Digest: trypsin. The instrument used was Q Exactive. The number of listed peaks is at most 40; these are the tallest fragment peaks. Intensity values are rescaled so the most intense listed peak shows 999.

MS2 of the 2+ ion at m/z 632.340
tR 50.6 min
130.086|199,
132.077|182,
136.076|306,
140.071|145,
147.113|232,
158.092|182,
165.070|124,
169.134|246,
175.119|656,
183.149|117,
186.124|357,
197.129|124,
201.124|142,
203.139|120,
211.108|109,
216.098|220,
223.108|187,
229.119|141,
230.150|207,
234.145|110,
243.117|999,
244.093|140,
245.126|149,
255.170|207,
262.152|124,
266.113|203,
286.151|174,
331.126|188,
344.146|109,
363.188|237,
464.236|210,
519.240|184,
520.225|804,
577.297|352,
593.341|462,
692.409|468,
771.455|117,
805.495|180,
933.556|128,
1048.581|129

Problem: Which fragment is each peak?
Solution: {"y1": 175.119, "y2": 262.152, "y5": 593.341, "y6": 692.409, "y7": 805.495, "y8": 933.556, "y9": 1048.581, "b2": 216.098, "b3": 331.126, "y1-NH3": 158.092, "y2-NH3": 245.126}

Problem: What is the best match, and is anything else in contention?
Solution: TNDQLVAFLSR
Reliability: near certain